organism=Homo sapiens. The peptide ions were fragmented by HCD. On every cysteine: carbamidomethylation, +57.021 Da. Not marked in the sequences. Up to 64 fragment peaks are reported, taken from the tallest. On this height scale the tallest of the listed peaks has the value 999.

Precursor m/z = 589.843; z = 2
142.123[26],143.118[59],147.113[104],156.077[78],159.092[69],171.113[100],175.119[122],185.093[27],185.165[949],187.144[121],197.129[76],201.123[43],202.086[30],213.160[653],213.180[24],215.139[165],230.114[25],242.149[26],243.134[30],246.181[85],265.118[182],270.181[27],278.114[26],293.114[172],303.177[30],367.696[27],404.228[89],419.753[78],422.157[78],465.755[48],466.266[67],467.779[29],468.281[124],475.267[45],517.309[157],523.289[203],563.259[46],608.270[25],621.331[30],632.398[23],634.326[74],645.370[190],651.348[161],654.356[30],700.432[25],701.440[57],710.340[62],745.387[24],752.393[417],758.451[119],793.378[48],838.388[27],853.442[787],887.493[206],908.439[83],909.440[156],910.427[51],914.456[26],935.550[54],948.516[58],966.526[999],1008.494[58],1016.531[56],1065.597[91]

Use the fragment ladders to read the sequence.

Precursor at m/z 589.843 and 2+, hence neutral mass 1177.671 Da.

y-ion ladder, read starting at the C-terminus, from H2O plus a proton (19.018):
y1 147.113: +128.095 = K
y2 246.181: +99.068 = V
y4 466.266: +220.085 = a gap that could be G + Y
y5 523.289: +57.023 = G
y6 651.348: +128.059 = Q
y7 752.393: +101.045 = T
y8 853.442: +101.049 = T
y9 966.526: +113.084 = L/I
y10 1065.597: +99.071 = V
The last y ion falls 113.08 short of MH+, which corresponds to L/I

Sequence with mass gaps: LVLTTQG{220.085}VK. I and L are not distinguished.

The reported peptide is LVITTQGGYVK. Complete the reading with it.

220.085 = GY (calculated 220.085)
The whole peptide comes to 1177.671 Da, against 1177.671 measured.

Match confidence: 99%
Ions assigned:
147.113 y1
246.181 y2
466.266 y4
523.289 y5
651.348 y6
752.393 y7
853.442 y8
966.526 y9
1065.597 y10
213.160 b2
634.326 y6-NH3
367.696 y7-H2O^2+
948.516 y9-H2O
185.165 a2
187.144 internal-IT-CO
197.129 internal-IT-H2O
215.139 internal-IT
230.114 internal-TQ
278.114 internal-GGY